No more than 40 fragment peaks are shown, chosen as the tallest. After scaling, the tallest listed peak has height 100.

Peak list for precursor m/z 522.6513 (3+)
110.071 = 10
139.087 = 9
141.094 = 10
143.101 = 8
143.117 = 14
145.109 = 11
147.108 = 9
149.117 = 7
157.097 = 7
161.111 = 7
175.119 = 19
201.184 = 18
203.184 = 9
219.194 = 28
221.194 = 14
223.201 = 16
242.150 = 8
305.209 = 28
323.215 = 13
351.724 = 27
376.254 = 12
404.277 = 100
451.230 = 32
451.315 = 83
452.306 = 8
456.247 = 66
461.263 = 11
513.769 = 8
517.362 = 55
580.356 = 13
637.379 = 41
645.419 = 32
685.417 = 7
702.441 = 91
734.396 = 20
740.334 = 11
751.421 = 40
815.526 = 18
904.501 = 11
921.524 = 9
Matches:
  [iTRAQ8plex]-VLQGLNGEK[iTRAQ8plex] (confident)
Modified residues: an iTRAQ 8-plex tag on the N-terminus and an iTRAQ 8-plex tag on K9 | Theoretical neutral mass: 1564.9398 Da | Matched intensity: 60% | Bond coverage: 8 of 8 | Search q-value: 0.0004 | Source protein: malate dehydrogenase (PTTT1_LOCUS33336, A0A8J9SQU9) | Protein positions: 200-208 | Taxon: Phaeodactylum tricornutum | Precursor neutral mass: 1564.932 Da
Fragment annotation:
451.315  y1+
580.356  y2+
637.379  y3+
751.421  y4+
921.524  y6+
461.263  y6++
404.277  b1+
517.362  b2+
645.419  b3+
702.441  b4+
815.526  b5+
734.396  y4-NH3+
904.501  y6-NH3+
685.417  b4-NH3+
242.150  internal LQ
305.209  tag ion

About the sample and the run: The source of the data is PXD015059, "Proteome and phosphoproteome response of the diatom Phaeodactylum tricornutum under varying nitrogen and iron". The sample comes from Phaeodactylum tricornutum. The sample: material: cells. Digestion of the proteins employed trypsin. Tandem mass spectra were obtained on LTQ Orbitrap Velos.